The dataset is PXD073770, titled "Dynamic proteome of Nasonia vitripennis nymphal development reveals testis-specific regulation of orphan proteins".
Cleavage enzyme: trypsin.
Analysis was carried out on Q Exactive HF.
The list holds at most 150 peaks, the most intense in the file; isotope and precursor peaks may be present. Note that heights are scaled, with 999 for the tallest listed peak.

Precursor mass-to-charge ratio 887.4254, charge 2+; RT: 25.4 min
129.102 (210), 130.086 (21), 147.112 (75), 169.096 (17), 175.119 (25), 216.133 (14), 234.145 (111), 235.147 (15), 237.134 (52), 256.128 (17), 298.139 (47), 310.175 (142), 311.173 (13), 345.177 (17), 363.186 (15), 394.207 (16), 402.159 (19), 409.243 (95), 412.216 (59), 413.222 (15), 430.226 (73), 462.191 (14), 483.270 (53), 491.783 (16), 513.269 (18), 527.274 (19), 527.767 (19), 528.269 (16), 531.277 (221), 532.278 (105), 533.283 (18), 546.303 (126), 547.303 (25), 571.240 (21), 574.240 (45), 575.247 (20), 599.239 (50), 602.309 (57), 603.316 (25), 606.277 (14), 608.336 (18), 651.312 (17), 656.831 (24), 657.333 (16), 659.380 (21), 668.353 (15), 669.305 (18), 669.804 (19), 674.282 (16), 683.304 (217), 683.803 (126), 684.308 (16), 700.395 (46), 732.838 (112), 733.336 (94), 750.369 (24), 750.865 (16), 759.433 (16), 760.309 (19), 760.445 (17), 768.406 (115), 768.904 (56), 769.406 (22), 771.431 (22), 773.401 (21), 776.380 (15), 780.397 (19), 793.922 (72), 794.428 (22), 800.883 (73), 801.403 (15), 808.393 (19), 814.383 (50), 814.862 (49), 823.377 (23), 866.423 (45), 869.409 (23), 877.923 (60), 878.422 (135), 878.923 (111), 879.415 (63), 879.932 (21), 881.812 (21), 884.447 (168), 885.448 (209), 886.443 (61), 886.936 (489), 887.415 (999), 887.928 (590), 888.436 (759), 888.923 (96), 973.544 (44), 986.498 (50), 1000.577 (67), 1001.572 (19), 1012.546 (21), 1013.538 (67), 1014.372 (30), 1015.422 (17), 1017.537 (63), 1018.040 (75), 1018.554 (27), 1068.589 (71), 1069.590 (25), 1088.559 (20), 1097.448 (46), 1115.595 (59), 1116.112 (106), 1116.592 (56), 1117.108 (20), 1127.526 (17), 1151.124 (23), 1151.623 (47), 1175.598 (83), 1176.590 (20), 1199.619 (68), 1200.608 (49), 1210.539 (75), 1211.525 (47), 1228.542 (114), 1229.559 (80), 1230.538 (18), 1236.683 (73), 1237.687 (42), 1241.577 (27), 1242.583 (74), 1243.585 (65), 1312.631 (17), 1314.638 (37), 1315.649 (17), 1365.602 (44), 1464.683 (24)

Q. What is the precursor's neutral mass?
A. The value is 1772.836 Da, the product of (m/z − 1.00728) and 2.

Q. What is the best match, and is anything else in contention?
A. TGSTDHSDNVTIHVYK [almost certain]

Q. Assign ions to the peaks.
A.
147.11 y1 +K
310.18 y2 +Y
409.24 y3 +V
546.30 y4 +H
659.38 y5 +I
760.45 y6 +T
973.54 y8 +NV
1088.56 y9 +D
1175.60 y10 +S
656.83 y11 2+ +H
808.39 y14 2+ +STD
462.19 b5
599.24 b6 +H
1228.54 b12
1365.60 b13 +H
683.30 b13 2+
1464.68 b14 +V
732.84 b14 2+
814.38 b15 2+ +Y
129.10 y1-H2O
130.09 y1-NH3
1097.45 b11-H2O
1210.54 b12-H2O
1211.53 b12-NH3
878.42 precursor-H2O 2+
547.30 y4 isotope
657.33 y11 2+ isotope
683.80 b13 2+ isotope
684.31 b13 2+ 2nd isotope
733.34 b14 2+ isotope
878.92 precursor-H2O 2+ isotope
Probable co-eluting peptide: ATTGQDWKPNAAPAESK/2 at m/z 886.44, with y2 234.15, y3 363.19, y5 531.28, y6 602.31, y9 884.45, y10 1012.55